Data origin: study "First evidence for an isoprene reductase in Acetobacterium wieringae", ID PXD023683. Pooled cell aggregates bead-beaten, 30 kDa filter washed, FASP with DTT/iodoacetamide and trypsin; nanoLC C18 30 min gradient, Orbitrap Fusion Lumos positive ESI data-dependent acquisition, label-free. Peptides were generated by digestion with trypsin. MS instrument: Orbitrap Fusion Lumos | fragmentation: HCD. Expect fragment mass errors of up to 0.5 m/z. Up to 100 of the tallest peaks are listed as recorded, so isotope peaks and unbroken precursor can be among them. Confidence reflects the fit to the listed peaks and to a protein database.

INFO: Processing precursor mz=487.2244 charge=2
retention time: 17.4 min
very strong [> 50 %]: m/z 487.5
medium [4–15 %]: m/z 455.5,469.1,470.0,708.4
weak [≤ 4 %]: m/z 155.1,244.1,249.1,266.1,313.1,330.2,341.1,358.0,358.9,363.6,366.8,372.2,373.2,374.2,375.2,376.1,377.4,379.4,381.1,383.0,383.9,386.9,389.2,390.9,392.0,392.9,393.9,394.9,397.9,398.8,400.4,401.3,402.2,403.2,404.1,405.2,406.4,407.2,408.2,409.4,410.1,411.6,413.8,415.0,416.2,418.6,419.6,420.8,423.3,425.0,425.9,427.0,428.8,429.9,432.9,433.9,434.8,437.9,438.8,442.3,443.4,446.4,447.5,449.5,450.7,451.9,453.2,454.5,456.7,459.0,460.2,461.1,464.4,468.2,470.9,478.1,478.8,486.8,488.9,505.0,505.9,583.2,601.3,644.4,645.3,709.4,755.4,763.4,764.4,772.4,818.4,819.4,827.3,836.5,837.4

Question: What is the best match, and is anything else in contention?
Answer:
#1 HQTM(ox)SPEK, probability 99%

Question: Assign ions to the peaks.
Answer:
m/z 249.1: b2-NH3
m/z 266.1: b2
m/z 373.2: y3
m/z 442.3: y4-H2O
m/z 460.2: y4
m/z 601.3: b5
m/z 708.4: y6
m/z 709.4: y6 iso1
m/z 818.4: y7-H2O
m/z 819.4: y7-NH3
m/z 827.3: b7
m/z 836.5: y7
m/z 837.4: y7 iso1

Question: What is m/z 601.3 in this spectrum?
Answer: The annotation at m/z 601.3 is b5, which stands for the first 5 residues (HQTMS), charge 1+.

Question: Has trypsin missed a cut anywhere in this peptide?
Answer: No.